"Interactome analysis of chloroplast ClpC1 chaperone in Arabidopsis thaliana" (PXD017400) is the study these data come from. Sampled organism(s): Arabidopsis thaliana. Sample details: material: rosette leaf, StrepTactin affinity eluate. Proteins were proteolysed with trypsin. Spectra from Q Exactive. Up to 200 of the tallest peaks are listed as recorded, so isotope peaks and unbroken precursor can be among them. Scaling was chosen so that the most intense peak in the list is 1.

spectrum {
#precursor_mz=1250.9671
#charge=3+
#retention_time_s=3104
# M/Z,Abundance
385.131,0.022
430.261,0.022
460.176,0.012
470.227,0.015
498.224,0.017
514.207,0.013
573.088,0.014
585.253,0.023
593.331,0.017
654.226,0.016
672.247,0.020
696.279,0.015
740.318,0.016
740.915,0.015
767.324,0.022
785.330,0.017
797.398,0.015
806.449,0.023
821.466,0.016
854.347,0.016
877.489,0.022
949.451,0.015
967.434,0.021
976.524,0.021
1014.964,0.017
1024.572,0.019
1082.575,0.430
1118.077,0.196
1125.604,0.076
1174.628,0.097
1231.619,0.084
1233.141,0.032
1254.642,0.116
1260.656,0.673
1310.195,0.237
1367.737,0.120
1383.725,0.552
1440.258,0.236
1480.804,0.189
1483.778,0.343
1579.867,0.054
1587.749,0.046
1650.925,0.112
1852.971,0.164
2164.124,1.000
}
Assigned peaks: 430.261 = y4; 593.331 = y5 +Y; 806.449 = y7 +GR; 877.489 = y8 +A; 1024.572 = y9 +F; 1125.604 = y10 +T; 1254.642 = y11 +E; 1367.737 = y12 +L; 1480.804 = y13 +L; 740.915 = y13++; 1579.867 = y14 +V; 1650.925 = y15 +A; 1852.971 = y17 +SD; 976.524 = y18++ +V; 2164.124 = y20 +PD; 1082.575 = y20++; 1118.077 = y21++ +A; 1174.628 = y22++ +L; 1260.656 = y24++ +GD; 1310.195 = y25++ +V; 1383.725 = y26++ +F; 1440.258 = y27++ +I; 1483.778 = y28++ +S; 460.176 = b5; 672.247 = b7 +PD; 785.330 = b8 +L; 1587.749 = b16; 385.131 = b4-H2O; 654.226 = b7-H2O; 767.324 = b8-H2O; 854.347 = b9-H2O; 967.434 = b10-H2O; 585.253 = int PDVSDA
Proposed peptide: ASEN[Deamidated]GPDLSIFVGDLAPDVSDAVLLETFAGRYPSVK
Estimated probability: 90%
Alternative assignments: -
PTMs: deamidation on N4
Elemental formula: C168H260N40O57
Error: +3.2 ppm
Matched intensity: 95%
Bond coverage: 23 of 35
Measured neutral mass: 3749.879 Da
Order not shown by the fragments: A1-G5, P6-D7, G13-D14, P17-D18, S20-D21, G30-R31, P33-K36